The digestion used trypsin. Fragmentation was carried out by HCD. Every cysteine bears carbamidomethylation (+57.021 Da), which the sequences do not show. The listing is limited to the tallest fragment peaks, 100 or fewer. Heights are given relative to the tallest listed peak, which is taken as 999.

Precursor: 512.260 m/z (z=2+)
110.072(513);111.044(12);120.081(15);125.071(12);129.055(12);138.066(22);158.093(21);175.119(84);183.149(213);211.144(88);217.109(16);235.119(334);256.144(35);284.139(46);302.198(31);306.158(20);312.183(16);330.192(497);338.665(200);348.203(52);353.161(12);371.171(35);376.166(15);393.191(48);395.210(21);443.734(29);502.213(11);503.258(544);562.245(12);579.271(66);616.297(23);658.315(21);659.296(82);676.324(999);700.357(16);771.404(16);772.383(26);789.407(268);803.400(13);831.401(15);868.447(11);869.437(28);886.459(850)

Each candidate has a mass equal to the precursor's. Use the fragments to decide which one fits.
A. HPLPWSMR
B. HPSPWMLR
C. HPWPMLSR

HPLPWSMR, option A. Per candidate, the matched b and y ions number 12 for A, 6 for B and 6 for C.

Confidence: 0.90
Assignments: immonium H at 110.07 | y1-17 at 158.09 | y1 at 175.12 | PL-28 internal at 183.15 | PL internal at 211.14 | b2-18 at 217.11 | b2 at 235.12 | PW-28 internal at 256.14 | PW internal at 284.14 | y2 at 306.16 | b3-18 at 330.19 | y5^2 at 338.67 | b3 at 348.20 | PWS-18 internal at 353.16 | PWS internal at 371.17 | y3-17 at 376.17 | y3 at 393.19 | y6^2 at 395.21 | y7^2 at 443.73 | PWSM internal at 502.21 | parent-18^2 at 503.26 | y4-17 at 562.25 | y4 at 579.27 | y5-18 at 658.32 | y5-17 at 659.30 | y5 at 676.32 | b6-18 at 700.36 | y6-18 at 771.40 | y6-17 at 772.38 | y6 at 789.41 | b7-18 at 831.40 | y7-18 at 868.45 | y7-17 at 869.44 | y7 at 886.46